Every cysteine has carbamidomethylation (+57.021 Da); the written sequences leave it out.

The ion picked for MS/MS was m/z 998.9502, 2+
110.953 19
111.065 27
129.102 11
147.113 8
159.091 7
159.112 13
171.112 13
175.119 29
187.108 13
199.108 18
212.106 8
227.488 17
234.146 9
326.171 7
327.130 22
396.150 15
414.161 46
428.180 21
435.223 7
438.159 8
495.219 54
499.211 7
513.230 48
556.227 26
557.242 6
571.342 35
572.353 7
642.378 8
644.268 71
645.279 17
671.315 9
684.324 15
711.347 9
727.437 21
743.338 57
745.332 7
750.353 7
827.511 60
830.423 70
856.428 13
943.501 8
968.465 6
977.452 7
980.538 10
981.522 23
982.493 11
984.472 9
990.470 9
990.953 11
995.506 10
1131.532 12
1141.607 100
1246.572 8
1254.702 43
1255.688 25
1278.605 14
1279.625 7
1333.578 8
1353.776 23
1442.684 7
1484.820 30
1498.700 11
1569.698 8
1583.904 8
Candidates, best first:
* [Delta:H(2)C(2)]-TANDAGYFDNEMAPVEVK (35%)
Measured neutral mass: 1995.886 Da
Marked peaks:
110.953 19 unknown
111.065 27 unknown
129.102 11 y1-H2O
147.113 8 y1
159.091 7 unknown
159.112 13 unknown
171.112 13 a2
175.119 29 unknown
187.108 13 unknown
199.108 18 b2
212.106 8 unknown
227.488 17 unknown
234.146 9 unknown
326.171 7 unknown
327.130 22 unknown
396.150 15 unknown
414.161 46 unknown
428.180 21 b4
435.223 7 unknown
438.159 8 unknown
495.219 54 unknown
499.211 7 b5
513.230 48 unknown
556.227 26 b6
557.242 6 unknown
571.342 35 y5
572.353 7 unknown
642.378 8 y6
644.268 71 unknown
645.279 17 unknown
671.315 9 unknown
684.324 15 unknown
711.347 9 unknown
727.437 21 unknown
743.338 57 unknown
745.332 7 unknown
750.353 7 unknown
827.511 60 unknown
830.423 70 unknown
856.428 13 unknown
943.501 8 unknown
968.465 6 unknown
977.452 7 unknown
980.538 10 unknown
981.522 23 unknown
982.493 11 unknown
984.472 9 unknown
990.470 9 unknown
990.953 11 unknown
995.506 10 unknown
1131.532 12 y10
1141.607 100 unknown
1246.572 8 unknown
1254.702 43 unknown
1255.688 25 unknown
1278.605 14 y11
1279.625 7 unknown
1333.578 8 unknown
1353.776 23 unknown
1442.684 7 unknown
1484.820 30 unknown
1498.700 11 y13
1569.698 8 y14
1583.904 8 unknown

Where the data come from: Sample source (organism): Bos taurus. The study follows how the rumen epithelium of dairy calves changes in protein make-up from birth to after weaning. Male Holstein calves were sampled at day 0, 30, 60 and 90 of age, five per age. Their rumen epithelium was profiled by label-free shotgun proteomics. Experimental condition: strain: Holstein; material: rumen epithelium. Cleaved with trypsin. Peptides were fragmented with HCD and the spectra were recorded on Q Exactive HF.